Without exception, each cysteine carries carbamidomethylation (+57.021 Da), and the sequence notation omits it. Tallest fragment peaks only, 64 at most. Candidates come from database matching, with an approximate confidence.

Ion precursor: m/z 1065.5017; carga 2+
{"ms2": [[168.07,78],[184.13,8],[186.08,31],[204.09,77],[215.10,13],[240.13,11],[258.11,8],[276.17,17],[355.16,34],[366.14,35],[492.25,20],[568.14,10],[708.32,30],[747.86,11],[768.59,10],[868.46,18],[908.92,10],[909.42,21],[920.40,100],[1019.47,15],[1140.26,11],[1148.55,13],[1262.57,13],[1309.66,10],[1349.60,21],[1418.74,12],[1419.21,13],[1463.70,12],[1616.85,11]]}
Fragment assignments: b2 at 215.10, int. PAA at 240.13, int. AAD at 258.11, y2 at 276.17, int. PAAD at 355.16, y4 at 492.25, y6 at 708.32, b9 at 868.46, y17 2+ at 908.92, y17 2+ iso1 at 909.42, y8 at 920.40, y9 at 1019.47, y11 at 1262.57, y12 at 1349.60
ID: VDVPAADLSDQVPDTDSETR
Confidence in the match: high, 90%
Elemental formula: C87H140N24O38
Calculated monoisotopic mass: 2128.9760 Da
Bond coverage: 9 of 19
Taxon: Mus musculus
Order taken from the database: V1-D2, P4-L8, D10-Q11, P13-D14, T15-D16, S17-E18, T19-R20

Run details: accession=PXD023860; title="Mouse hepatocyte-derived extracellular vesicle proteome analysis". Species: Mus musculus. Conditions of this sample: strain: AML12; material: extracellular vesicles from hepatocyte conditioned medium; genotype: wild type; medium: serum-free medium; time: 48 h conditioning; extract: ultracentrifugation EV pellet. Enzyme: trypsin. For these measurements the instrument was Q Exactive.